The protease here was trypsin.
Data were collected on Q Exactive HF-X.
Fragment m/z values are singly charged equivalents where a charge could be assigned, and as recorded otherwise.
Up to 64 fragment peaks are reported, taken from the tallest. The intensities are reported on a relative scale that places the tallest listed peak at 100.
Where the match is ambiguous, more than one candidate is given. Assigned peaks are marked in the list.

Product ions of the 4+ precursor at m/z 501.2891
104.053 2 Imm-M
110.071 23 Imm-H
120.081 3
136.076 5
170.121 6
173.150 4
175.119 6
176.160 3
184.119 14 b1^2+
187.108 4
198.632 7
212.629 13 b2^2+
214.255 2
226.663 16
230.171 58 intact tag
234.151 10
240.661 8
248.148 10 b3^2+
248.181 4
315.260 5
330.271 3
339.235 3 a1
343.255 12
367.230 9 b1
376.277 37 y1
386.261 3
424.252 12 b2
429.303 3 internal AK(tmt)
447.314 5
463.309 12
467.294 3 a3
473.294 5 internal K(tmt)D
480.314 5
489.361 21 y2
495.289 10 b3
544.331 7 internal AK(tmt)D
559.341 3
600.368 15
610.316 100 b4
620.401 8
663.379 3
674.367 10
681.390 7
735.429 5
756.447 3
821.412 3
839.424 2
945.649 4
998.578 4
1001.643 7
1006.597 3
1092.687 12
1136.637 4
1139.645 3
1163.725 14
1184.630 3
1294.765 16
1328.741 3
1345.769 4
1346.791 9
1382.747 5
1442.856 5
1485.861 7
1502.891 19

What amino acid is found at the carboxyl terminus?
Lysine (K).

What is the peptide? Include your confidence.
(tmt)-HGADVNAK(tmt)DM(ox)LK(tmt) (0.99)

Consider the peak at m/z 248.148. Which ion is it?
Ion: b3^2+. m/z: 248.148. Corresponds to the first 3 residues (HGA), charge 2+.

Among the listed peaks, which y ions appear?
y1 and y2.